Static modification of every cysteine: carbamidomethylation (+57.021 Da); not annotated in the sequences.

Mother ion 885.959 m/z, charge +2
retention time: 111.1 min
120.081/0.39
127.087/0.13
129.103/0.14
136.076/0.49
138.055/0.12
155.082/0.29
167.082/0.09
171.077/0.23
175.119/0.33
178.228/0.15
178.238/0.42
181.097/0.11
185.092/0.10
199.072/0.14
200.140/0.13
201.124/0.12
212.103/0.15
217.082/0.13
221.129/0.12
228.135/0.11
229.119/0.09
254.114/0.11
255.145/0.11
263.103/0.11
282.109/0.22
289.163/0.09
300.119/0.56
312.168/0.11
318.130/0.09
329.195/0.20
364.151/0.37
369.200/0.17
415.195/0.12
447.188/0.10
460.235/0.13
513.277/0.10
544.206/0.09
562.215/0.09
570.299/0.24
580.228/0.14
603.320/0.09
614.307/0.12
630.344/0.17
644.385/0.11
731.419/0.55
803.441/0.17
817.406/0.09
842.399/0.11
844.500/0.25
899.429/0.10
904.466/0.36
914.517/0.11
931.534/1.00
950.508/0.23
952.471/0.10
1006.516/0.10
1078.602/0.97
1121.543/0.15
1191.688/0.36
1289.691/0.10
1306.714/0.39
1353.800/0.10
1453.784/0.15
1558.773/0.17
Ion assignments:
ion	m/z
y8+	931.534
y9+	1078.602
b3-H2O+	300.119
y6+	731.419
imm F	120.081
y11+	1306.714
internal TFD	364.151
y10+	1191.688
y7+	844.500
y12+	1453.784
b5+	580.228
y1-H2O+	129.103
b2-H2O+	199.072
b2+	217.082
internal NI-CO	200.140
internal SI	201.124
internal NI	228.135
y5+	644.385
internal FD	263.103
y11-NH3+	1289.691
b4-H2O+	447.188
internal DL	229.119
b3+	318.130
b5-H2O+	562.215
Hits:
- DTTFDLFSISNINRK 0.99
Modified residues: none
Calculated monoisotopic mass: 1769.8948 Da
Intensity explained: 50%
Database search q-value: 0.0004
Protein match: Thrombospondin-2 (THBS2, P35442)
Protein's organism: Homo sapiens
Residues the ladder does not order: D1-T2, N11-K15

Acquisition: The biological material was derived from Homo sapiens. Sample conditions: material: annulus fibrosus; clinical group: adolescent idiopathic scoliosis (young, non-degenerated); treatment: ex vivo explant culture with heavy arginine and lysine in hypoxia (1% oxygen); time: 7 days; medium: arginine- and lysine-free alpha-MEM with 10% dialysed FBS, Arg6 and Lys4. Proteins were digested with trypsin. Run on Orbitrap Fusion Lumos, fragmented with HCD.